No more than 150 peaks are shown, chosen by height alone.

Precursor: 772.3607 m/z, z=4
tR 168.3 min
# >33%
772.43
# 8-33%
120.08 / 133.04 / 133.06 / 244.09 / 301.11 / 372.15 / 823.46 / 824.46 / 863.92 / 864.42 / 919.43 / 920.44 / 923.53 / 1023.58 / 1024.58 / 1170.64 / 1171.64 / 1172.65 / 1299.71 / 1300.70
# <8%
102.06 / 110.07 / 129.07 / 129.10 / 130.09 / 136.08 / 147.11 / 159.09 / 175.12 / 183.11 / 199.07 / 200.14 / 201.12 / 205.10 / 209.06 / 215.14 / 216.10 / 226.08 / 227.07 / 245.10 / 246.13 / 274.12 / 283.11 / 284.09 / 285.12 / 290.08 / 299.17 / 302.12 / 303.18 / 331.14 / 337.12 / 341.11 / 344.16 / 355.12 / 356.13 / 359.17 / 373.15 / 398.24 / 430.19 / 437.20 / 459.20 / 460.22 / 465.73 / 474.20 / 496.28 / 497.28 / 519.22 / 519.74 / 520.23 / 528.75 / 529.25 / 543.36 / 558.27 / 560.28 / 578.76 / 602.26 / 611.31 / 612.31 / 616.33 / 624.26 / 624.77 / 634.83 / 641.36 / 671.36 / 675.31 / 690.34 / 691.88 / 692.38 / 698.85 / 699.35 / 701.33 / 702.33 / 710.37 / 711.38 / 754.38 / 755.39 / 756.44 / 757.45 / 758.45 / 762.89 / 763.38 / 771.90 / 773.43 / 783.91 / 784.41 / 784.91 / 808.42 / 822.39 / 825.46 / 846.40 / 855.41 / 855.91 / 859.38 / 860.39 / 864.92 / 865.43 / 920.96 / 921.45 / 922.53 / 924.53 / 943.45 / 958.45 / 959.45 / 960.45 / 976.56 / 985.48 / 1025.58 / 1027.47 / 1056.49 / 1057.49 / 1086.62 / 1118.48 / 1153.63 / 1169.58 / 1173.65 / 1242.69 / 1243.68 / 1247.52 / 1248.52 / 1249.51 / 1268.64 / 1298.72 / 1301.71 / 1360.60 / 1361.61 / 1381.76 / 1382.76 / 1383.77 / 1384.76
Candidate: C(cam)LYLHGDVC(cam)EIC(cam)GLQVLHPFDQEQR
Probability correct: 0.99
Lower-ranked matches: none in contention
PTMs: carbamidomethylation on C1, carbamidomethylation on C9 and carbamidomethylation on C12 | Elemental formula: C133H204N38O41S3 | Share of listed intensity explained: 29% | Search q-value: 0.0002 | From protein: E3 ubiquitin-protein ligase makorin-2 (MKRN2, A0A8V1AIA6) | Species: Gallus gallus | Neutral mass: 3085.414 Da
Matched peaks: imm(E) at 102.06; imm(H) at 110.07; imm(F) at 120.08; a1 at 133.04; imm(Y) at 136.08; y1 at 175.12; a2 at 246.13; b2 at 274.12; int. GLQ at 299.17; y2 at 303.18; int. IC(cam)G at 331.14; int. GLQV at 398.24; b7^2 at 430.19; int. C(cam)GLQ at 459.20; y7^2 at 460.22; y8-H2O^2 at 519.74; y8^2 at 528.75; y8^2 13C at 529.25; y4 at 560.28; b10^2 at 624.26; b10^2 13C at 624.77; y10^2 at 634.83; y5 at 675.31; y11-NH3^2 at 690.34; y11^2 at 698.85; y11^2 13C at 699.35; y12^2 at 755.39; y13^2 at 783.91; y13^2 13C at 784.41; y13^2 13C2 at 784.91; y21^3 at 846.40; y14-NH3^2 at 855.41; y14-NH3^2 13C at 855.91; b7 at 859.38; y14^2 at 863.92; y14^2 13C at 864.42; y14^2 13C2 at 864.92; y14^2 13C3 at 865.43; y7 at 919.43; y7 13C at 920.44; b8 at 958.45; b8 13C at 959.45; b8 13C2 at 960.45; y8 at 1056.49; y8 13C at 1057.49; b9 at 1118.48; y9 at 1169.58; b10 at 1247.52; b10 13C at 1248.52; y10 at 1268.64; b11 at 1360.60; b11 13C at 1361.61
Likely interfering peptide: DQGAFTVLVDSYVK/2 at m/z 771.40, with y1 at 147.11; b2 at 244.09; b3 at 301.11; b4 at 372.15; y4 at 496.28; b5 at 519.22; y5 at 611.31; y6 at 710.37; y7 at 823.46; y8 at 922.53; y9 at 1023.58; y10 at 1170.64

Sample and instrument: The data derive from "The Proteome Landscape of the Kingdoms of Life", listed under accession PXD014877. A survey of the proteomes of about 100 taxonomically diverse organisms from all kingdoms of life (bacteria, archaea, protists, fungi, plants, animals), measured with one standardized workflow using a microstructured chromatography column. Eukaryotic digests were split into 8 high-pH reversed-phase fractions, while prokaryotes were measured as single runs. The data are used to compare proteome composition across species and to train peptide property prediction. Sample details: organism: Gallus gallus; fraction: high-pH fraction 7. Proteolysis was carried out with trypsin. Mass spectrometer: Q Exactive. Fragmentation method: HCD.